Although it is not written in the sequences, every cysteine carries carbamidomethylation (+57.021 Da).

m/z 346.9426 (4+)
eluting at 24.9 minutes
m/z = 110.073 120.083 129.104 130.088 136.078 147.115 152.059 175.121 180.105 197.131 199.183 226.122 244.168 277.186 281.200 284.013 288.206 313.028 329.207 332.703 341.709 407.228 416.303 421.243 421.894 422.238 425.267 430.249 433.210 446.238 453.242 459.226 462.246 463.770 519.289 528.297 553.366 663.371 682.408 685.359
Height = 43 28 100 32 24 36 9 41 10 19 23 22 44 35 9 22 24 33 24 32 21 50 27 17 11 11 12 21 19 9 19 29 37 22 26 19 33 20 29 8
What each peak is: 147.115 y1, 416.303 y3, 553.366 y4, 277.186 y4++, 682.408 y5, 341.709 y5++, 407.228 y6++, 463.770 y7++, 528.297 y8++, 459.226 b4, 129.104 y1-H2O, 130.088 y1-NH3, 332.703 y5-H2O++, 519.289 y8-H2O++, 110.073 immonium H
Suggested sequence: SNKEIMEHIRK [very high, 99%]
Mass error: +8.7 ppm | Explained intensity: 51% | From protein: Small ribosomal subunit protein mS25 (MRPS25, P82663) | Observed mass: 1383.741 Da | Order not fixed by the main ion series: S1-K3, I9-R10

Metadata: The analysed material came from Homo sapiens. Protein digestion was performed with trypsin. Fragmentation mode: HCD.